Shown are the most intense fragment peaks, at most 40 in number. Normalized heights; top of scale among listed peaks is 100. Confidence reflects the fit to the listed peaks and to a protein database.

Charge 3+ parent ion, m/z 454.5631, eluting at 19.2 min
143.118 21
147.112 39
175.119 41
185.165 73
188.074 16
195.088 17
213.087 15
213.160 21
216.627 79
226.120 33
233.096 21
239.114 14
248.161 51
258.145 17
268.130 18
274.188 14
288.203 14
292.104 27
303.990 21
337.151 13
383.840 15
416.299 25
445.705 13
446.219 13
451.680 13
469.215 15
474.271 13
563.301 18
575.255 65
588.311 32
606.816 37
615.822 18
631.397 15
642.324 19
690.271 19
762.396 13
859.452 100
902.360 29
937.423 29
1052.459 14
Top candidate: MENKPASSELQK 0.90
Elemental formula: C56H96N16O21S
Share of listed intensity explained: 23%
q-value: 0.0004
Source protein: Peptidyl-glycine alpha-amidating monooxygenase (PAM, P10731)
Location: 838-849
Peak assignments:
147.112	y1
233.096	a2
258.145	y2-NH3
606.816	y11-H2O++
615.822	y11++
762.396	y7
859.452	y8

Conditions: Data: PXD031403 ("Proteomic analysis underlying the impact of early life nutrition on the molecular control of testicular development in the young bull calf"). The material is from Bos taurus. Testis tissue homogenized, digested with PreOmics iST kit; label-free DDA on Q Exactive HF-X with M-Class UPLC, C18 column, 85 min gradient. Sample details: material: testes parenchyma. Protein digestion was performed with trypsin. Fragmented by HCD.